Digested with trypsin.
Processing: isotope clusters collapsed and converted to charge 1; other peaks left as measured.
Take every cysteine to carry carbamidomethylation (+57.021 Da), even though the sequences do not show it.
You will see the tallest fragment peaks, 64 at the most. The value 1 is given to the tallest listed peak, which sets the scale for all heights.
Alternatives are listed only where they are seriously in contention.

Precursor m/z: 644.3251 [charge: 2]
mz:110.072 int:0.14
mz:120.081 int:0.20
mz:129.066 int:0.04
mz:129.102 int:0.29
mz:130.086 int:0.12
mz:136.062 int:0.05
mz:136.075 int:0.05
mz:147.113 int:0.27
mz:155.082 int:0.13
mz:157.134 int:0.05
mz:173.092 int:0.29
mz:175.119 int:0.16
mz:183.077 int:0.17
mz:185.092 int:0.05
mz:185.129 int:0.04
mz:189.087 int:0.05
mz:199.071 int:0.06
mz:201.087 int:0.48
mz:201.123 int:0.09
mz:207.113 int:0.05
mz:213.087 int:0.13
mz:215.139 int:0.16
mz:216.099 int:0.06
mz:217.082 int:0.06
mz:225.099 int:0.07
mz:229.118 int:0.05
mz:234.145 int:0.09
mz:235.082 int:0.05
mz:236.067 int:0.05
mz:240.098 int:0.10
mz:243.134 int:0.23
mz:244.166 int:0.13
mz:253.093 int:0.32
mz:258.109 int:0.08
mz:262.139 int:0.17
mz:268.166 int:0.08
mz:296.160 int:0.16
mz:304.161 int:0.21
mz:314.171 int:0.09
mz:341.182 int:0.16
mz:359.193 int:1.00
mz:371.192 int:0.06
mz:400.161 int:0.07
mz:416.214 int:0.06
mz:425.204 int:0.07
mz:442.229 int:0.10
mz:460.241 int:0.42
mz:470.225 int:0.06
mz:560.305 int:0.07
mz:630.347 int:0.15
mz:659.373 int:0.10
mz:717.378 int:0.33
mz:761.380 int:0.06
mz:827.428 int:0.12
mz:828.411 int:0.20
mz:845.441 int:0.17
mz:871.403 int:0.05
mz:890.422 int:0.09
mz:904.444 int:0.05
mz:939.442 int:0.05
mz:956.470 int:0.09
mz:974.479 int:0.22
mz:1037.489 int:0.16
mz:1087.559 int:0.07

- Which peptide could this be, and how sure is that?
    EALEQSGITPDK	99%

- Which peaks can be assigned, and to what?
  147.113 y1, 262.139 y2, 359.193 y3, 460.241 y4, 630.347 y6, 717.378 y7, 845.441 y8, 974.479 y9, 1087.559 y10, 201.087 b2, 314.171 b3, 828.411 b8, 129.102 y1-H2O, 130.086 y1-NH3, 341.182 y3-H2O, 442.229 y4-H2O, 827.428 y8-H2O, 956.470 y9-H2O, 183.077 b2-H2O, 296.160 b3-H2O, 425.204 b4-H2O, 173.092 a2, 157.134 internal AL-CO, 185.092 internal PD-CO, 185.129 internal AL, 213.087 internal PD, 215.139 internal IT, 216.099 internal QS, 240.098 internal EQ-H2O, 243.134 internal LE, 258.109 internal EQ, 371.192 internal LEQ

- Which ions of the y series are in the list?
  y1, y2, y3, y4, y6, y7, y8, y9 and y10.

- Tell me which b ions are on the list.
  b2, b3 and b8.